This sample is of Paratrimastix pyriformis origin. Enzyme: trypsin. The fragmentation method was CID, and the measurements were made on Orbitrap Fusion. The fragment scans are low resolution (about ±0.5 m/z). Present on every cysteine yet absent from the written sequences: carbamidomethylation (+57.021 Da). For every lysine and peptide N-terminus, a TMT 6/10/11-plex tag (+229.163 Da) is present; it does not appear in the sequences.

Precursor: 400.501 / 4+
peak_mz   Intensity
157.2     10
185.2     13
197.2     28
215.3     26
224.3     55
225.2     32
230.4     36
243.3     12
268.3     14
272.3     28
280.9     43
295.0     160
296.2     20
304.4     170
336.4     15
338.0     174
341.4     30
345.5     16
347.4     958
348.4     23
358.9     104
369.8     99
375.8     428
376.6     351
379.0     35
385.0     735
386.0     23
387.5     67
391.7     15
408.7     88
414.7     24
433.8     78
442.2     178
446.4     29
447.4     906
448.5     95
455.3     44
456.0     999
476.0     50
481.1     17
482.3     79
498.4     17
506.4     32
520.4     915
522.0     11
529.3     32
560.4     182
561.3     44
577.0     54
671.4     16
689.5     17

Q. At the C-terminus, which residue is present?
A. Lysine (K)

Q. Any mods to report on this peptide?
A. Modifications to report: none.

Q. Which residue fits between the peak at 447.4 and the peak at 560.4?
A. Observed difference: 113.0. Matching residue: leucine or isoleucine (L/I). Residue mass: 113.1.

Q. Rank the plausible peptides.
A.
  KEGHELAK	secure, 99%

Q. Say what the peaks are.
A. b4(2+) (456.0), b5(3+) (347.4), b5(2+) (520.4), y2 (447.4), b6(3+) (385.0), y3 (560.4), y6(2+) (442.2), b4(3+) (304.4), b2(2+) (358.9), y2 M+1 (448.5), b7(3+) (408.7), b3(2+) (387.5), b6(2+) (577.0), y3 M+1 (561.3), y4 (689.5)

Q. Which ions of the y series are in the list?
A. y2, y3, y4 and y6.

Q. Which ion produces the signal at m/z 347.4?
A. m/z 347.4 corresponds to b5(3+), i.e. the first 5 residues (KEGHE), charge 3+.

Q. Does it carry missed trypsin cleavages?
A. Yes: after K1 (1 in all).

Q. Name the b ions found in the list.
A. b2, b3, b4, b5, b6 and b7.